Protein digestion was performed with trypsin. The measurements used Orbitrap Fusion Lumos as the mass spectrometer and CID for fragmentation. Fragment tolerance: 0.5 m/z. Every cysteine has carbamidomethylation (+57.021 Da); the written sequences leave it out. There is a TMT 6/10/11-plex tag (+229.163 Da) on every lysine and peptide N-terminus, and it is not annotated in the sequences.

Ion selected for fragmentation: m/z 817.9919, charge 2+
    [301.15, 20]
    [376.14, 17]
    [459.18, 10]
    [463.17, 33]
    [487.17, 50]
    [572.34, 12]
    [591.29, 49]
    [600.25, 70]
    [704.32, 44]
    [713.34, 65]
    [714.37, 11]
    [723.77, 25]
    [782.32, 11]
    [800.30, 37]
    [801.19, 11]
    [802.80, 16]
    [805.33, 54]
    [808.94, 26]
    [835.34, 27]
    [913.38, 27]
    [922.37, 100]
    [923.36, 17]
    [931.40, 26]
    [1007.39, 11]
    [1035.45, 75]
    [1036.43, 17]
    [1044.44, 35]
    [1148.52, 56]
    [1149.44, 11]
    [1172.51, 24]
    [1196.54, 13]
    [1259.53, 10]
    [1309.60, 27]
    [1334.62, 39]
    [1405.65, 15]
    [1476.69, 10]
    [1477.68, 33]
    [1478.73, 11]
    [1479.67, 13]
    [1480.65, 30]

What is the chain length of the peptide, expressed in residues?
10 residues in total.

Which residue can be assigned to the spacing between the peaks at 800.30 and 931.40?
The gap amounts to 131.10; the matching residue is methionine (M) at residue mass 131.04.

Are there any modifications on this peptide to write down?
No, none.

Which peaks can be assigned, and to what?
y1 376.14
y2 463.17
y3 591.29
y4 704.32
y5 835.34
y6 922.37
y7 1035.45
y8 1148.52
y9 1334.62
b1 301.15
b2 487.17
b3 600.25
b4 713.34
b5 800.30
b6 931.40
b7 1044.44
b8 1172.51
b9 1259.53
b5-18 782.32
b6-18 913.38
a2 459.18
a3 572.34
precursor-18^2 808.94
b4+i 714.37
b5+i 801.19
y6+i 923.36
y7+i 1036.43
y8+i 1149.44

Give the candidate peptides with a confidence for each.
AWLLSMIQSK
Confidence: 0.99

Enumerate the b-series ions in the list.
b1, b2, b3, b4, b5, b6, b7, b8 and b9.

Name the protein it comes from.
Nuclear RNA export factor 1 (NXF1, Q9UBU9), residues 133 to 142.